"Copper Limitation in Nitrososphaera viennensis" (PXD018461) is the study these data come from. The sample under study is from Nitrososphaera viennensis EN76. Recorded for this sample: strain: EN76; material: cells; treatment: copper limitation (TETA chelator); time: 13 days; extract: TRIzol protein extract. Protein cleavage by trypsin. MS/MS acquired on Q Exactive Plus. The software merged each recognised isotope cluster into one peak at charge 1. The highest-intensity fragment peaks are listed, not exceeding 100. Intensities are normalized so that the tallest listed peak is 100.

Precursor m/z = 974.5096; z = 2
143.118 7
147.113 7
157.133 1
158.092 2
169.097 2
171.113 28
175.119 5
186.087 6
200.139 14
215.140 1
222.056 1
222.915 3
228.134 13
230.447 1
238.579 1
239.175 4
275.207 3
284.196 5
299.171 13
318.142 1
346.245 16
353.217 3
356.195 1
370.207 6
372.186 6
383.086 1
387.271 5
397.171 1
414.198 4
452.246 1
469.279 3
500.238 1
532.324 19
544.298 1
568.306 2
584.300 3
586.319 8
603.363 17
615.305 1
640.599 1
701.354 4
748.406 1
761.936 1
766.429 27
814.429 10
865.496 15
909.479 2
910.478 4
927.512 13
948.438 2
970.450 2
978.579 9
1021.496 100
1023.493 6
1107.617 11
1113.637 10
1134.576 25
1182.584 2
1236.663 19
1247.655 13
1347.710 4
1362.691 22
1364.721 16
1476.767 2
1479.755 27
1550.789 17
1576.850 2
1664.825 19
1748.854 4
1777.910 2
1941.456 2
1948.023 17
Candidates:
#1 VALNADQEELVYAWAKK, almost certain
Elemental formula: C89H138N22O27 | Calculated mass: 1947.0102 Da | Error: -2.8 ppm | Share of listed intensity explained: 56% | Cleavages seen: 15 of 16 | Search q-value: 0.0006 | Taxon: Nitrososphaera viennensis | Precursor neutral mass: 1947.005 Da | Order not fixed by the main ion series: V1-A2
Annotated peaks:
* 143.12 = a2
* 147.11 = y1
* 158.09 = internal NA-CO
* 171.11 = b2
* 186.09 = internal NA
* 200.14 = internal AK
* 228.13 = internal LN
* 275.21 = y2
* 284.20 = b3
* 299.17 = internal ALN
* 346.25 = y3
* 370.21 = internal ALNA
* 414.20 = internal LNAD
* 452.25 = b5-NH3
* 469.28 = b5
* 500.24 = internal QEEL
* 532.32 = y4
* 584.30 = b6
* 603.36 = y5
* 766.43 = y6
* 865.50 = y7
* 970.45 = b9
* 978.58 = y8
* 1107.62 = y9
* 1182.58 = b11
* 1236.66 = y10
* 1347.71 = y11-NH3
* 1364.72 = y11
* 1479.76 = y12
* 1550.79 = y13
* 1664.83 = y14
* 1777.91 = y15
* 1948.02 = p